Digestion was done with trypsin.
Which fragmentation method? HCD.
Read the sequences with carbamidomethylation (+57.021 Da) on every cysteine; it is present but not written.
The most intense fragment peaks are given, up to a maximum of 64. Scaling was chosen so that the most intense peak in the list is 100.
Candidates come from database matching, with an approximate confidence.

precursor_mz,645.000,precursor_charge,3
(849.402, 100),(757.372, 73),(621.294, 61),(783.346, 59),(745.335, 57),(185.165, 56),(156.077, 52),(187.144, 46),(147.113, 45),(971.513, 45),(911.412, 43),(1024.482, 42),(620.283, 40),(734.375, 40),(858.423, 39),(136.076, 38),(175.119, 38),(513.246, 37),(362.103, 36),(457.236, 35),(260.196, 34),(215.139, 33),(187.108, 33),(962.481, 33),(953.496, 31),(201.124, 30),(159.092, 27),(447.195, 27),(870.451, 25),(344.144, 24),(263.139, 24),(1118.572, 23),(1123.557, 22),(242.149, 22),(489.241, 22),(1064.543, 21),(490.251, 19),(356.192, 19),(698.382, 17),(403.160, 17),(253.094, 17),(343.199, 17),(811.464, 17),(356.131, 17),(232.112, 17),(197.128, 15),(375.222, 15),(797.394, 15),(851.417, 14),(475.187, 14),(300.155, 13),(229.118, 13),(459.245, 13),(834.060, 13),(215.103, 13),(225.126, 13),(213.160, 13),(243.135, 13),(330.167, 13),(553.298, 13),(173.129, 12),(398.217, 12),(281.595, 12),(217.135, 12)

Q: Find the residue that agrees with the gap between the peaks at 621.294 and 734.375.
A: Gap of 113.081 observed, consistent with residue mass 113.084 for leucine or isoleucine (L/I).

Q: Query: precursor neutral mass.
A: 1931.978 Da; that is (m/z − 1.00728) times 3.

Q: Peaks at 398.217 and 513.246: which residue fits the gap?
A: Gap of 115.029 observed, consistent with residue mass 115.027 for aspartate (D).

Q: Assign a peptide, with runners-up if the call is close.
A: IFHDMLLTLDLMDDIK, probability 99%

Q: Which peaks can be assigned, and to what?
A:
  147.113 y1
  260.196 y2
  330.167 internal-TLD
  344.144 internal-DDI
  362.103 internal-MDD
  375.222 y3
  398.217 b3
  475.187 internal-DLMD
  490.251 y4
  513.246 b4
  621.294 y5
  734.375 y6
  757.372 b6
  849.402 y7
  870.451 b7
  953.496 b8-H2O
  962.481 y8
  971.513 b8